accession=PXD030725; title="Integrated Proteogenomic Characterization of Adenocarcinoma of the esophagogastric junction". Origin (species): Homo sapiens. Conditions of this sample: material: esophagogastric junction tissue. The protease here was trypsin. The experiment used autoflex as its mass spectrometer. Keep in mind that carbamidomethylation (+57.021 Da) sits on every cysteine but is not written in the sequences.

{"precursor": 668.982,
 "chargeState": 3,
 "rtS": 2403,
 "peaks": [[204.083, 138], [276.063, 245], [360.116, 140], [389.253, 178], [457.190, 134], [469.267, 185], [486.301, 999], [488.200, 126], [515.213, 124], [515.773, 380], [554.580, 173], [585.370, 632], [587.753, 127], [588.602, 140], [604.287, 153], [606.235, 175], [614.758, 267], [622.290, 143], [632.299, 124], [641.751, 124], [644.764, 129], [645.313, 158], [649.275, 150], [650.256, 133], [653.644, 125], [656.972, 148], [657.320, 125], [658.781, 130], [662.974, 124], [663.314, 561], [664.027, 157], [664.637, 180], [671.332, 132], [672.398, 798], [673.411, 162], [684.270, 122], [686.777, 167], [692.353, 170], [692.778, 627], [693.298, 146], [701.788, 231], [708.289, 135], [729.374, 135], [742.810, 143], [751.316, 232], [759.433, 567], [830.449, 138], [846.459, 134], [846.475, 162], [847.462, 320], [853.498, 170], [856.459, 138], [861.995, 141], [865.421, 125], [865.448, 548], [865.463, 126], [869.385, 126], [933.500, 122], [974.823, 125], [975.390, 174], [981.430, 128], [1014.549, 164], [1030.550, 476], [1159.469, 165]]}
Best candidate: CDSFLHQSPSSSSVPTLR 99%
Elemental formula: C84H133N25O30S; Matched intensity: 51%; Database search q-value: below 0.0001; Protein: Microtubule-actin cross-linking factor 1, isoforms 1/2/3/4/5 (MACF1, Q9UPN3); Location: 1115-1132; Protein's organism: Homo sapiens
Interpreted peaks:
276.06: b2
389.25: y3
469.27: y4-NH3
486.30: y4
488.20: b8^2+
515.77: y10^2+
585.37: y5
614.76: b11-H2O^2+
662.97: precursor-H2O^3+
663.31: precursor-NH3^3+
672.40: y6
701.79: b13-H2O^2+
751.32: b14-H2O^2+
759.43: y7
846.48: y8
865.45: y16^2+
933.50: y9
975.39: b8
1030.55: y10
1159.47: b10